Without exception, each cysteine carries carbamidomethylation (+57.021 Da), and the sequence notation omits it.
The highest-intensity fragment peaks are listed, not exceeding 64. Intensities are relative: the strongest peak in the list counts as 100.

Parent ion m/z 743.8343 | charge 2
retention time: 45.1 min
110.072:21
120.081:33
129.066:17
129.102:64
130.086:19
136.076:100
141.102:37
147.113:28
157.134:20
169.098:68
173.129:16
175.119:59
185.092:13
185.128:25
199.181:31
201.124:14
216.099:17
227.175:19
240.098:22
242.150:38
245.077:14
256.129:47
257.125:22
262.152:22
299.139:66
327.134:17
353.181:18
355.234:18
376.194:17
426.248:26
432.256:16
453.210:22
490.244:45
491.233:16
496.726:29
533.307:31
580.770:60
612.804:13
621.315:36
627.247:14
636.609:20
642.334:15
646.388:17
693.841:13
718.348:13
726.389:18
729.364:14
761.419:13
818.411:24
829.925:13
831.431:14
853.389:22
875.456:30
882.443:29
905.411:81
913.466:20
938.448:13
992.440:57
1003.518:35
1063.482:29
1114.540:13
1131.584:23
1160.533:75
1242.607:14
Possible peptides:
* YYPASPW[Dioxidation]VDNSR, highly likely, 85%
Elemental formula: C67H91N17O22 | Error: +1.1 ppm | Cleavages seen: 7 of 11 | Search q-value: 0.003 | Residues the ladder does not order: P6-D9
Fragment matches:
110.072:21 none
120.081:33 none
129.066:17 none
129.102:64 none
130.086:19 none
136.076:100 imm Y
141.102:37 none
147.113:28 none
157.134:20 none
169.098:68 none
173.129:16 none
175.119:59 y1
185.092:13 none
185.128:25 none
199.181:31 none
201.124:14 none
216.099:17 none
227.175:19 none
240.098:22 none
242.150:38 none
245.077:14 none
256.129:47 int PAS
257.125:22 none
262.152:22 y2
299.139:66 a2
327.134:17 b2
353.181:18 int PASP
355.234:18 none
376.194:17 y3
426.248:26 none
432.256:16 none
453.210:22 y7^2+
490.244:45 none
491.233:16 none
496.726:29 y8^2+
533.307:31 none
580.770:60 y10^2+
612.804:13 none
621.315:36 none
627.247:14 none
636.609:20 none
642.334:15 none
646.388:17 none
693.841:13 none
718.348:13 none
726.389:18 none
729.364:14 none
761.419:13 none
818.411:24 none
829.925:13 none
831.431:14 none
853.389:22 none
875.456:30 none
882.443:29 none
905.411:81 y7
913.466:20 none
938.448:13 none
992.440:57 y8
1003.518:35 none
1063.482:29 y9
1114.540:13 none
1131.584:23 none
1160.533:75 y10
1242.607:14 none

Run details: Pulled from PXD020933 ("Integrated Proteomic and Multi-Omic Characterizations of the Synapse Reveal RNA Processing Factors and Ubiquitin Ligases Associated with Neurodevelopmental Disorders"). Organisms in this study: Homo sapiens and Mus musculus. Recorded for this sample: strain: hiPSC-derived induced neurons; material: induced neurons; time: 3 weeks; extract: postsynaptic density fraction. Proteolytic enzyme: trypsin. Spectra from Q Exactive, fragmentation method HCD.